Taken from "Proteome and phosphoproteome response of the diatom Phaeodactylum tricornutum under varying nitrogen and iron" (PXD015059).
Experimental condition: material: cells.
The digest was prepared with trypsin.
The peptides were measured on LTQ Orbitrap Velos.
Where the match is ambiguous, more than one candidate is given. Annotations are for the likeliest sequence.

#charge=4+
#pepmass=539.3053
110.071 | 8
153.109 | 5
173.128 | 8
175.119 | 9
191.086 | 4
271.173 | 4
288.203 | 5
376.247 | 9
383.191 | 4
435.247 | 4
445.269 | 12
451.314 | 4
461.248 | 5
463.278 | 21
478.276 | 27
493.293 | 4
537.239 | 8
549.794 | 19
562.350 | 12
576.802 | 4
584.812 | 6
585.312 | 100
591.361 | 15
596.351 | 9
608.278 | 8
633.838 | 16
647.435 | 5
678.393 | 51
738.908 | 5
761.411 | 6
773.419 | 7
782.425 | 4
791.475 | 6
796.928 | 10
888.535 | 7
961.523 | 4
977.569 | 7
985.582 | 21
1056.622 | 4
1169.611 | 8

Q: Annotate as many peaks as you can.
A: 110.071 H immonium, 175.119 y1, 271.173 y2-NH3, 288.203 y2, 376.247 b1, 445.269 b2-H2O, 461.248 y3-NH3, 463.278 b2, 478.276 y3, 493.293 y8 2+, 549.794 b8 2+, 562.350 b3, 576.802 b9-NH3 2+, 585.312 b9 2+, 591.361 y4, 633.838 b10 2+, 678.393 y5, 738.908 b12 2+, 761.411 y13 2+, 773.419 b13-H2O 2+, 782.425 b13 2+, 791.475 y6, 796.928 y14 2+, 888.535 y7, 961.523 b7, 985.582 y8, 1056.622 y9, 1169.611 b9

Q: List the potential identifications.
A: [iTRAQ8plex]-ASVANVDHAPPLSIW[Trp->Kynurenin]LR
Assignment confidence: good